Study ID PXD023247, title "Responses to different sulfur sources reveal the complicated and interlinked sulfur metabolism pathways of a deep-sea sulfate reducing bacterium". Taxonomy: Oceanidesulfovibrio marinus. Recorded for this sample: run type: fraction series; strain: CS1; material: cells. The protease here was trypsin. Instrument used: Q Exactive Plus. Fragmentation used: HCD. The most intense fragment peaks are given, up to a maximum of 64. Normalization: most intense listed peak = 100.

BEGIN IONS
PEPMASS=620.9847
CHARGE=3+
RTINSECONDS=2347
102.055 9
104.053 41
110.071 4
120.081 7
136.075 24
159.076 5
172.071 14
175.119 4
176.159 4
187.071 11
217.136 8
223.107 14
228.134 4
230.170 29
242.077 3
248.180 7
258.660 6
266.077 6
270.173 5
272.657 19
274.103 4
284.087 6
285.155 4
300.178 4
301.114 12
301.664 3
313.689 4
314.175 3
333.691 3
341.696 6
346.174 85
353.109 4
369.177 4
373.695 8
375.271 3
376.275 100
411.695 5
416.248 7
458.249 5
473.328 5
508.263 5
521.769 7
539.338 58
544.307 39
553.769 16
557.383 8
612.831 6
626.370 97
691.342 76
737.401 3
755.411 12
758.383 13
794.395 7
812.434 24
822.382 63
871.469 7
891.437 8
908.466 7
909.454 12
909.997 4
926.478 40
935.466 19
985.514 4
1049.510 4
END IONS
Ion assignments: imm E 102.055, imm M 104.053, imm Y 136.075, internal-GE-CO 159.076, internal-NG 172.071, internal-GE 187.071, internal-IN 228.134, intact tag 230.170, y2(2+) 270.173, internal-GES 274.103, internal-ING 285.155, internal-NGE 301.114, y3(2+) 313.689, y1 376.275, b1 416.248, y2 539.338, b2 544.307, y3 626.370, b3 691.342, y4-H2O 737.401, y4 755.411, b4-CH4SO 758.383, y5 812.434, b4 822.382, b5-CH4SO 871.469, y6-H2O 908.466, y6-NH3 909.454, y6 926.478, b5 935.466, b6-CH4SO 985.514, b6 1049.510
Suggested sequence: [TMT6plex]-WQM[Oxidation]MINGESYK[TMT6plex]
Conf.: 99%
Formula: C77[13C]8H131N17[15N]2O23S2
Calculated monoisotopic mass: 1859.9316 Da
Precursor mass error: +0.4 ppm
Cleavages seen: 10 of 10
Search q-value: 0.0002
Stretches of unproven order: none